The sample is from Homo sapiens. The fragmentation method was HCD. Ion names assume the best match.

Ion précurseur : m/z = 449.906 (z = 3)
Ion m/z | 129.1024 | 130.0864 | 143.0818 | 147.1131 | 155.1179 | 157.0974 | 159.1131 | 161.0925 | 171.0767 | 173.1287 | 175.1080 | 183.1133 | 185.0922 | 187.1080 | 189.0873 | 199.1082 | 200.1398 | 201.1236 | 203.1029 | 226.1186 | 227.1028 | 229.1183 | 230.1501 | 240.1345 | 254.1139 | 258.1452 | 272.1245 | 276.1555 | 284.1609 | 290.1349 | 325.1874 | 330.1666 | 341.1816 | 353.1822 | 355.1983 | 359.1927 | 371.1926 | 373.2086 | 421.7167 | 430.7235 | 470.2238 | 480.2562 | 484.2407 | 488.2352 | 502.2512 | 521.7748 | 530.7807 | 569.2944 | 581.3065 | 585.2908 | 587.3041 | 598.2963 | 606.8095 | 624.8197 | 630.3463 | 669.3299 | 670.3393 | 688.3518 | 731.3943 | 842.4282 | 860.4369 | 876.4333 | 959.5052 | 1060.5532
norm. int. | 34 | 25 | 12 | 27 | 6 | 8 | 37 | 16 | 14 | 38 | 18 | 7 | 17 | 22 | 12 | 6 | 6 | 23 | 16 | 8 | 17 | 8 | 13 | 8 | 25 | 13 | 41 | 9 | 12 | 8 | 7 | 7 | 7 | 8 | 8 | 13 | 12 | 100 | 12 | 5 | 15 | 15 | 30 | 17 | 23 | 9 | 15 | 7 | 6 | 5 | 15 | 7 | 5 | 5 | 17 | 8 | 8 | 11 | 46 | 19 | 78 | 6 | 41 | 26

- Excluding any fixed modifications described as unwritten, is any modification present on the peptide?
  No, none to report.

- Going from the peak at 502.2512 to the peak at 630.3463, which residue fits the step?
  The distance between the peaks is 128.0951, which fits the residue mass of lysine (K), 128.0950.

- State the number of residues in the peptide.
  The peptide has 12 residues.

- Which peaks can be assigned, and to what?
  m/z 147.1131: y1+
m/z 276.1555: y2+
m/z 373.2086: y3+
m/z 502.2512: y4+
m/z 630.3463: y5+
m/z 731.3943: y6+
m/z 860.4369: y7+
m/z 430.7235: y7++
m/z 959.5052: y8+
m/z 480.2562: y8++
m/z 1060.5532: y9+
m/z 530.7807: y9++
m/z 581.3065: y10++
m/z 624.8197: y11++
m/z 187.1080: b2+
m/z 129.1024: y1-H2O+
m/z 130.0864: y1-NH3+
m/z 258.1452: y2-H2O+
m/z 355.1983: y3-H2O+
m/z 484.2407: y4-H2O+
m/z 842.4282: y7-H2O+
m/z 421.7167: y7-H2O++
m/z 521.7748: y9-H2O++
m/z 371.1926: b4-H2O+
m/z 159.1131: a2+
m/z 161.0925: internal ST-CO
m/z 171.0767: internal ST-H2O
m/z 173.1287: internal TV-CO
m/z 175.1080: internal TT-CO
m/z 183.1133: internal TV-H2O
m/z 185.0922: internal TT-H2O
m/z 189.0873: internal ST
m/z 199.1082: internal EP-CO
m/z 201.1236: internal TV
m/z 203.1029: internal TT
m/z 227.1028: internal EP
m/z 229.1183: internal VE
m/z 230.1501: internal TK
m/z 272.1245: internal STT-H2O
m/z 290.1349: internal STT
m/z 330.1666: internal TVE
m/z 341.1816: internal ETK-H2O
m/z 359.1927: internal ETK
m/z 488.2352: internal ETKE

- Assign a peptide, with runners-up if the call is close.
  VSTTVETKEPEK
How sure: 0.99

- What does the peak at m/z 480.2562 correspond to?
  For m/z 480.2562, the assignment is y8++: the last 8 residues (VETKEPEK), charge 2+.

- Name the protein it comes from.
  Rab GDP dissociation inhibitor beta (GDI2, P50395), residues 353 to 364.